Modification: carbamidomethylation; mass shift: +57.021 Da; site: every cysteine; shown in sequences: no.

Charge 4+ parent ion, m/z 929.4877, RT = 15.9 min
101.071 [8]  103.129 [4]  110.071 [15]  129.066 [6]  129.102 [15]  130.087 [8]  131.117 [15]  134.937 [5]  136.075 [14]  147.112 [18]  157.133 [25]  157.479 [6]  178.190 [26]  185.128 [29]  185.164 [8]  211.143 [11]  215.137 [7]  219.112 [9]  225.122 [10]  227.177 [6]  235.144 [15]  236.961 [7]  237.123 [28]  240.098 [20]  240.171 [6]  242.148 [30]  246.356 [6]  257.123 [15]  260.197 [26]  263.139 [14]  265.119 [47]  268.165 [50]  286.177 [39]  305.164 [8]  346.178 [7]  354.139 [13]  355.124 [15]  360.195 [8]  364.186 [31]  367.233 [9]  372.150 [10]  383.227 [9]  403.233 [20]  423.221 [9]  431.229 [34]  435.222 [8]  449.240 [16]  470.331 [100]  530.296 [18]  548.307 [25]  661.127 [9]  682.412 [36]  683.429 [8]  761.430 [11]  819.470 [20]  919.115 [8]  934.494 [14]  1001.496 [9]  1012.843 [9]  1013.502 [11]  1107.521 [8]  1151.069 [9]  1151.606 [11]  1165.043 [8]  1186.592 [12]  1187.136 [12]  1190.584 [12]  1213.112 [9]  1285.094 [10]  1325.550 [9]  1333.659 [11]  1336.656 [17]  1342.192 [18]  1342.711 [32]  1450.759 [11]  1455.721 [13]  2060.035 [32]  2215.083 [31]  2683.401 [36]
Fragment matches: Q immonium (101.07), H immonium (110.07), y1-18 (129.10), y1-17 (130.09), Y immonium (136.08), y1 (147.11), a2 (157.13), b2 (185.13), int PI (211.14), int LT (215.14), int YV-28 (235.14), int TY-28 (237.12), int IQ (242.15), int QQ (257.12), y2 (260.20), int YV (263.14), int TY (265.12), b3-18 (268.17), b3 (286.18), int MTI (346.18), int TYV (364.19), int QQD (372.15), int PTLA (383.23), int PDPI (423.22), b4-18 (431.23), b4 (449.24), y4 (470.33), b5-18 (530.30), b5 (548.31), y6 (682.41), y7 (819.47), y8 (934.49), y19(2+) (1151.07), y20(2+) (1186.59), y10-17 (1190.58), y11 (1336.66), y23(2+) (1342.19), y17 (2060.04), y23 (2683.40)
First choice: ALTYVIQQDPTLALQHQMTIIECLDHPDPIIK
How sure: fairly high, 90%
Formula: C166H268N42O50S2 | Precursor mass error: +1.5 ppm | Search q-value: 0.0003 | Neutral mass: 3713.922 Da

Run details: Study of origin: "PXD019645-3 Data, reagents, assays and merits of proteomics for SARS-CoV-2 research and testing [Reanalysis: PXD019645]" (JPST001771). Sample conditions: material: cells. Proteins were subjected to digestion with trypsin. Data were collected on Orbitrap Fusion Lumos.